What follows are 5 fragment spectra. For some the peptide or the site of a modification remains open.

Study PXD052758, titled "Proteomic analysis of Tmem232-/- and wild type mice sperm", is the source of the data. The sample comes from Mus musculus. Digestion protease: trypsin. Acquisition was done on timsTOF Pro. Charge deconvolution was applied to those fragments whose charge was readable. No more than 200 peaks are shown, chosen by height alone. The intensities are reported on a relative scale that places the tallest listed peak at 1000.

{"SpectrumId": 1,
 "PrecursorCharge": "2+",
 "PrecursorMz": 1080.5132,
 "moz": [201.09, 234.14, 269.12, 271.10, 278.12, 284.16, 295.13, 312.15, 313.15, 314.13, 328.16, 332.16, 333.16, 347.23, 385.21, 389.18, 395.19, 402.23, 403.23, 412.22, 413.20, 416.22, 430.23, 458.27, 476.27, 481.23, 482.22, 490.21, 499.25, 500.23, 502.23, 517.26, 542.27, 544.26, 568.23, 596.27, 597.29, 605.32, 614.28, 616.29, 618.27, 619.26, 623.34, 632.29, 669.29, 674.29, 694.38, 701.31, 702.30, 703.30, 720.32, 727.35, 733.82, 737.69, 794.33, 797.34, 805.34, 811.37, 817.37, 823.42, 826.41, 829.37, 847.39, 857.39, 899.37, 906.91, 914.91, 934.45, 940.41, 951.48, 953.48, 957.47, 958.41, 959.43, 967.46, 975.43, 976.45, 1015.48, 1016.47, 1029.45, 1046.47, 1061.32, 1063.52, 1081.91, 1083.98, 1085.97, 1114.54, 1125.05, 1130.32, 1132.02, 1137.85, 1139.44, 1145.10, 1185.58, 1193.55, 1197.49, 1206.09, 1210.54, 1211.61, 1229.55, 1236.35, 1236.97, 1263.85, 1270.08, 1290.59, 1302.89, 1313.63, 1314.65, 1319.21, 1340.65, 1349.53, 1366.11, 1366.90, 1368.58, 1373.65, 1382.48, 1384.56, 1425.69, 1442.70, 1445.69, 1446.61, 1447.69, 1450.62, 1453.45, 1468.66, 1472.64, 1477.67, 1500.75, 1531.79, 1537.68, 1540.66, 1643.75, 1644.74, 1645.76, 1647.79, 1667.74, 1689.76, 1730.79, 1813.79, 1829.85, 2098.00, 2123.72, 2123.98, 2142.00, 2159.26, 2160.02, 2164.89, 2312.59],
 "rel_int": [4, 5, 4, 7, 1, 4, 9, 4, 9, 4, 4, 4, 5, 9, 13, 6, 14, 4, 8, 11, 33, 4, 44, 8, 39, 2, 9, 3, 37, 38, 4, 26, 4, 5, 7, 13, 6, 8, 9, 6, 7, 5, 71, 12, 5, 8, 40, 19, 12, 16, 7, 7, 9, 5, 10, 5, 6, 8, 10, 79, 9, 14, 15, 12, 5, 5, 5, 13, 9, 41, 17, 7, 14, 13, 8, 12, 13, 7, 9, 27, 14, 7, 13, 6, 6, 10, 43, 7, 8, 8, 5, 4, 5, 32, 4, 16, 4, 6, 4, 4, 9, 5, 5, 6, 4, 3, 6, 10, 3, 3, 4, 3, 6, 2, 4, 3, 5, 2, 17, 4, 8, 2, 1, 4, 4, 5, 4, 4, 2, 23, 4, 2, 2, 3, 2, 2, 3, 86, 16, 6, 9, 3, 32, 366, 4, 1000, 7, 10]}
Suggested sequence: QTTVSN(deam)SQQAYQEAFEISK, 95%
Assigned peaks:
ion	m/z
y2+	234.14
b3-H2O+	313.15
b3-NH3+	314.13
int(QQA)	328.16
y3+	347.23
b4-H2O+	412.22
b4-NH3+	413.20
b4+	430.23
y4-H2O+	458.27
y4+	476.27
b5-H2O+	499.25
b5-NH3+	500.23
b5+	517.26
y5-H2O+	605.32
b6-H2O+	614.28
y5+	623.34
b6+	632.29
y6+	694.38
b7-H2O+	701.31
b7-NH3+	702.30
y7+	823.42
b8-H2O+	829.37
b8+	847.39
y15-NH3++	857.39
y16-NH3++	906.91
y8-NH3+	934.45
y8+	951.48
b9-NH3+	958.41
b9+	975.43
y18++	1016.47
b10-NH3+	1029.45
b10+	1046.47
y9+	1114.54
y10+	1185.58
y11+	1313.63
b14+	1537.68
y14+	1643.75
b15-NH3+	1667.74
y15+	1730.79
b16+	1813.79
y16+	1829.85
parent+	2160.02

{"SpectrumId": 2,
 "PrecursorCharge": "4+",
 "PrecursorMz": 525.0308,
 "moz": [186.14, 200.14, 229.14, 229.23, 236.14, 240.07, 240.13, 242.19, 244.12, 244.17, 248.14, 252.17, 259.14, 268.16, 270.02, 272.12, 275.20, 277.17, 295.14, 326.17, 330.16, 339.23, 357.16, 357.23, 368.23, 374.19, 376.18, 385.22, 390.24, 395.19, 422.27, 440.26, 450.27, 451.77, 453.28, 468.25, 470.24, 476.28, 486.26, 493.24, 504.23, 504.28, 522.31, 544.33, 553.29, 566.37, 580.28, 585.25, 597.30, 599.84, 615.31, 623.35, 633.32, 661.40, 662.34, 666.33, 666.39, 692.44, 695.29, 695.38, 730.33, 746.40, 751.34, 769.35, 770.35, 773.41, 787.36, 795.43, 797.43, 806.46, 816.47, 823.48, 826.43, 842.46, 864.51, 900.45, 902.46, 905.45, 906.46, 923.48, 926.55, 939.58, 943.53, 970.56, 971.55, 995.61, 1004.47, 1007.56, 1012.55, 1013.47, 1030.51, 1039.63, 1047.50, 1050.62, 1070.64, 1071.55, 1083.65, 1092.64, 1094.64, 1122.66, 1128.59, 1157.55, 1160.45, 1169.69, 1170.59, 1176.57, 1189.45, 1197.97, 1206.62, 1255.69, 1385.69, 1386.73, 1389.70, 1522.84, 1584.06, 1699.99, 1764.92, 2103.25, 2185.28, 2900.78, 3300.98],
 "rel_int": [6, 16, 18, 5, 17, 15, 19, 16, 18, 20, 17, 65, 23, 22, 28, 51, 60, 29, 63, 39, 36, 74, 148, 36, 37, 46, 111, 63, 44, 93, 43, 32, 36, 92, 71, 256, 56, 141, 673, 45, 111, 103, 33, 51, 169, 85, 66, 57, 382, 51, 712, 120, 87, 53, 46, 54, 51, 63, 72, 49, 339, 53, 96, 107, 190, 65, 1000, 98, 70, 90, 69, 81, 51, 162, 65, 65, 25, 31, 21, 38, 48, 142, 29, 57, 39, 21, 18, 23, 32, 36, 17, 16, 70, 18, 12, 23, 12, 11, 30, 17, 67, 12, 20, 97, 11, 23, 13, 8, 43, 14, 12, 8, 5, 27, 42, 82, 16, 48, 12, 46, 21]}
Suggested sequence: unassigned

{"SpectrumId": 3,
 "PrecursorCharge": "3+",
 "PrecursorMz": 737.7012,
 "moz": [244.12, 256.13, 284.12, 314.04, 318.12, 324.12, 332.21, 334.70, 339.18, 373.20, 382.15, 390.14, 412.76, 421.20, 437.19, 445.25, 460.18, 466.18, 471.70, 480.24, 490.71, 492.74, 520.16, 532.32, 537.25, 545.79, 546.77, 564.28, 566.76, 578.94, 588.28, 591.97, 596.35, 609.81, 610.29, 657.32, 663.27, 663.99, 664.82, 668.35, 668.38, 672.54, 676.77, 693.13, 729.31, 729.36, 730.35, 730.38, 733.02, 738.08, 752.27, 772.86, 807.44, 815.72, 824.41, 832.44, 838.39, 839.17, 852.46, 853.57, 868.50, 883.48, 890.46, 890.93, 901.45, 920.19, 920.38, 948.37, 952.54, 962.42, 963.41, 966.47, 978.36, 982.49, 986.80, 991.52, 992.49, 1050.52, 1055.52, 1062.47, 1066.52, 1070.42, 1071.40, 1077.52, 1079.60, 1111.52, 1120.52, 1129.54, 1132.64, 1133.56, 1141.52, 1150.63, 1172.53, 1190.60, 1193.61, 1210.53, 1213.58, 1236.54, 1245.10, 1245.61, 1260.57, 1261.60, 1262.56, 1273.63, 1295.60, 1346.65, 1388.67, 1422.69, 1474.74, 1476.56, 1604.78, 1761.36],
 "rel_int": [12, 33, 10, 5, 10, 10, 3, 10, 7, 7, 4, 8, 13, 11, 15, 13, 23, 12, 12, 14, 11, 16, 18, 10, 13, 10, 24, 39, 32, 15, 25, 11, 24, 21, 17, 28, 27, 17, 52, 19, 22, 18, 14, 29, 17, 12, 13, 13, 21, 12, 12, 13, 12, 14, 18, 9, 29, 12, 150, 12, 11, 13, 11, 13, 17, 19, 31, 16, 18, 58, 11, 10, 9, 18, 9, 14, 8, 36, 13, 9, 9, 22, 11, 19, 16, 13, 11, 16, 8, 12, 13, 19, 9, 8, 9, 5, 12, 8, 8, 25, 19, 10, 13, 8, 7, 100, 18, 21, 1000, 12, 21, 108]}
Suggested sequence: TEYKEC(cam)HLAQVPSHAVVSR, 60% / anything else, 40%
Assigned peaks:
ion	m/z
y6++	334.70
b7-NH3++	466.18
b9++	566.76
y6+	668.38
y8+	852.46
b7+	948.37
b17-H2O++	966.47
y17-NH3++	982.49
y18++	1055.52
y10+	1079.60
y11-H2O+	1132.64
y11+	1150.63
b10+	1260.57

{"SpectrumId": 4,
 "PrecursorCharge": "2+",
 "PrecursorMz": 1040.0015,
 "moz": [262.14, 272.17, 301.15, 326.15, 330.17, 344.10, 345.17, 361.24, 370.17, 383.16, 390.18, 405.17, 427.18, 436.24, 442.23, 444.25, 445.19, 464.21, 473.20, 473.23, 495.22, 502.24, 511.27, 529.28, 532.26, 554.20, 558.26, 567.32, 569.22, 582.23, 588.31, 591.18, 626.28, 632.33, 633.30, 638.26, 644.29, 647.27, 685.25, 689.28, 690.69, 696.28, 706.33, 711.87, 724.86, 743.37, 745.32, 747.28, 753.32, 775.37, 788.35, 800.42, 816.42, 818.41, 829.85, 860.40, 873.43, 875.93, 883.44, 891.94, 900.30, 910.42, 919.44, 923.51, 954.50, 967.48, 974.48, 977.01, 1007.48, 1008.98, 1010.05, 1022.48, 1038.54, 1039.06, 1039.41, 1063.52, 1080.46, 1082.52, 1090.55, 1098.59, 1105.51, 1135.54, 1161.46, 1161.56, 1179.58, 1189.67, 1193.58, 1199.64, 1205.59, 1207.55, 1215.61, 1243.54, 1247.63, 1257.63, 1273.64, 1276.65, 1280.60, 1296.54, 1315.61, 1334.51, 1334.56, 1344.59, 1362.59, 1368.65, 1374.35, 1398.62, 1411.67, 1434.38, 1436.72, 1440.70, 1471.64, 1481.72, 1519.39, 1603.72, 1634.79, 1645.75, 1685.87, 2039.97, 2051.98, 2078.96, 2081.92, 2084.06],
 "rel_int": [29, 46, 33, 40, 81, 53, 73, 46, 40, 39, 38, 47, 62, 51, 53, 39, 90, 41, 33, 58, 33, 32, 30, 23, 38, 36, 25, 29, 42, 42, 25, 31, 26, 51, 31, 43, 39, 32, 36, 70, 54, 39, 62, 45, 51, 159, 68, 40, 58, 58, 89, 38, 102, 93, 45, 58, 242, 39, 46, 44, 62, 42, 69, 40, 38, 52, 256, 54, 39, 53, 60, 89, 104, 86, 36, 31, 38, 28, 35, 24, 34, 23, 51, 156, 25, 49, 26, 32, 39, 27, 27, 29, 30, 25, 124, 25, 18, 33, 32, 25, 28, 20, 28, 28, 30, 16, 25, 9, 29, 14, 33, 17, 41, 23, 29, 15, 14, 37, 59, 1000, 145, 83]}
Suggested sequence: ETVDPTYLWTGPNEN(deam)TLK, 55% / ETVDPTYLWTGPN(deam)ENTLK, 35%
Positional isomers that this scan does not fully resolve.
Assigned peaks (best match):
ion	m/z
b3+	330.17
y3+	361.24
b4-H2O+	427.18
b4+	445.19
b7-H2O+	788.35
y7+	816.42
y8+	873.43
b8+	919.44
y9+	974.48
b9+	1105.51
y11+	1273.64
y12+	1436.72
b14+	1603.72
y14+	1634.79

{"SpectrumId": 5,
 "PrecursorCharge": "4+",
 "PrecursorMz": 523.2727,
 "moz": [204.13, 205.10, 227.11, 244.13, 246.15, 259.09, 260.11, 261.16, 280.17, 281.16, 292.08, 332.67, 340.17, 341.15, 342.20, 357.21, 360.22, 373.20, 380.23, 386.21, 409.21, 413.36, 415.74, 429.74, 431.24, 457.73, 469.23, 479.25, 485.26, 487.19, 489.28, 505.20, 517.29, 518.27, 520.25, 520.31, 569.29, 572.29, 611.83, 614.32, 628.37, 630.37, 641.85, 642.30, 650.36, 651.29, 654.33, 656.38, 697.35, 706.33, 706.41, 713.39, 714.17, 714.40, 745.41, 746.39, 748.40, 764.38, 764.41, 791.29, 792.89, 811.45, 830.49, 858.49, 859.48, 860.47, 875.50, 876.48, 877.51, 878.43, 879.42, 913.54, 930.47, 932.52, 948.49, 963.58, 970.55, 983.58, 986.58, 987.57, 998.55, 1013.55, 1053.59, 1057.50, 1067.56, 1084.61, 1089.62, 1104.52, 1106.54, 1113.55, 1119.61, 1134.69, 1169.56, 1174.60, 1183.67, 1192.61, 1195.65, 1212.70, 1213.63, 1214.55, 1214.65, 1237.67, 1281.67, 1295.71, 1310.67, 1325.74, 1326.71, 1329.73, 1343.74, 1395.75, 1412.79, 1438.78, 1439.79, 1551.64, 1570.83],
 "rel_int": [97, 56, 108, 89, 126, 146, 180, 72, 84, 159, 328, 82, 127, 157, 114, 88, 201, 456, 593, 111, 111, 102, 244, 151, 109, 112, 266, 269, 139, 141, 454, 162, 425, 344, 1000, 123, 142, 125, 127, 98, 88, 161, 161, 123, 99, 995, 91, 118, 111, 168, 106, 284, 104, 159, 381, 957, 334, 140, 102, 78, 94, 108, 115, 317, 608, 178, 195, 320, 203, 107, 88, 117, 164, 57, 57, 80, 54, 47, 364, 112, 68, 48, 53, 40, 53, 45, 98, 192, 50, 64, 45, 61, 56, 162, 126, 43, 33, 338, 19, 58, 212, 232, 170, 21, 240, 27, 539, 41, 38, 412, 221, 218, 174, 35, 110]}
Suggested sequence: QGIVHLD(-h2o)LKPENIMC(cam)VNK, 70% / QGIVHLDLKPE(-h2o)NIMC(cam)VNK, 10% / anything else, 20%
Positional isomers that this scan does not fully resolve.
Assigned peaks (best match):
ion	m/z
y2-NH3+	244.13
y2+	261.16
b3-H2O+	281.16
y3+	360.22
b7++	373.20
b4-H2O+	380.23
b8++	429.74
b5-H2O+	517.29
b5-NH3+	518.27
y4+	520.25
b6-H2O+	630.37
y5+	651.29
b7+	745.41
y6+	764.38
a8+	830.49
b8+	858.49
y7+	878.43
b9+	986.58
y9+	1104.52
b11-NH3+	1195.65
b12+	1326.71
b14+	1570.83